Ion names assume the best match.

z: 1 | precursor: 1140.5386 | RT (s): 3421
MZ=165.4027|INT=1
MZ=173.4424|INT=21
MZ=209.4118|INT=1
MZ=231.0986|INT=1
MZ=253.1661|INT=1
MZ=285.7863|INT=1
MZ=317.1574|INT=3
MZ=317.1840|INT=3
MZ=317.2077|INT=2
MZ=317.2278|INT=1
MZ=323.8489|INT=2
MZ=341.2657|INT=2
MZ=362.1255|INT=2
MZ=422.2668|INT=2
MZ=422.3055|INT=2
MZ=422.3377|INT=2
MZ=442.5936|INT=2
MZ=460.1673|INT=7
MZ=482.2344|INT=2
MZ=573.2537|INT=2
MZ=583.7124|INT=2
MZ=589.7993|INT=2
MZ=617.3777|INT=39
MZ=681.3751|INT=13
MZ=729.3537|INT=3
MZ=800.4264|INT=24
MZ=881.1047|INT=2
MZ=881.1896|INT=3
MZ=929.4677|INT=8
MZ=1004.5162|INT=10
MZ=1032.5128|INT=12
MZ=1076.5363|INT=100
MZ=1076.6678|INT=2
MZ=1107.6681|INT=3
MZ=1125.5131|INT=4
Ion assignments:
y5	681.3751
b2 +TE	231.0986
b4 +ND	460.1673
b5 +I	573.2537
b6 +R	729.3537
y5-CH4SO	617.3777
p-CH4SO	1076.5363
Top hit: TENDIRVM[Oxidation]F [0.90]
Formula: C48H77N13O17S; Precursor error: +2.8 ppm; Explained intensity: 58%; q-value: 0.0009; Source protein: CUGBP Elav-like family member 1 (CELF1, Q92879); Protein positions: 120-128; Precursor neutral mass: 1139.531 Da; Residues whose order the peaks leave open: T1-E2, N3-D4, V7-F9

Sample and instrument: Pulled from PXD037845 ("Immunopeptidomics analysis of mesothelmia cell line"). organism=Homo sapiens. Sample preparation did not include digestion with a protease. Acquisition was done on Orbitrap Fusion.